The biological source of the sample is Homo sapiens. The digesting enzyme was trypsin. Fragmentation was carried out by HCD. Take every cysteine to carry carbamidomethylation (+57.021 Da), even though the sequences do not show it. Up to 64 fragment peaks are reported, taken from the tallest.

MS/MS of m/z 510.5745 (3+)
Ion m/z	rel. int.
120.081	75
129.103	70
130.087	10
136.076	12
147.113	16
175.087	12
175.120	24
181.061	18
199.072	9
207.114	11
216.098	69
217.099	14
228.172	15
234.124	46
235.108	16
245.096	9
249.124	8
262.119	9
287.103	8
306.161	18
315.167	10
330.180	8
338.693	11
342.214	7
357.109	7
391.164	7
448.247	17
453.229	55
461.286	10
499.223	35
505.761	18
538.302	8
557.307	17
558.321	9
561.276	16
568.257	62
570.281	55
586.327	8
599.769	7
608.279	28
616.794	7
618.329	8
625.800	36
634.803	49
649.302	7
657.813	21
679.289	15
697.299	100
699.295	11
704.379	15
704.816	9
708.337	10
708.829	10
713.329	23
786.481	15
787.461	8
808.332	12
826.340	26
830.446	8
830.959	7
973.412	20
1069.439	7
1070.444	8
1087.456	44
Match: SQVKNFEEDFMR
P(correct): 0.99
PTMs: none; Theoretical neutral mass: 1528.6980 Da; Precursor error: +2.4 ppm; Share of listed intensity explained: 56%; Precursor neutral mass: 1528.702 Da; Residues whose order the peaks leave open: S1-Q2
Labelled peaks: 175.12 is y1, 306.16 is y2, 453.23 is y3, 568.26 is y4, 697.30 is y5, 826.34 is y6, 973.41 is y7, 1087.46 is y8, 608.28 is y9^2, 657.81 is y10^2, 216.10 is b2, 315.17 is b3, 557.31 is b5, 704.38 is b6, 679.29 is y5-H2O, 808.33 is y6-H2O, 1069.44 is y8-H2O, 599.77 is y9-NH3^2, 649.30 is y10-NH3^2, 713.33 is y11-NH3^2, 199.07 is b2-NH3, 228.17 is VK internal, 234.12 is NF-CO internal, 262.12 is NF internal, 342.21 is VKN internal, 391.16 is NFE internal, 120.08 is imm(F), 1070.44 is y8-H2O 13C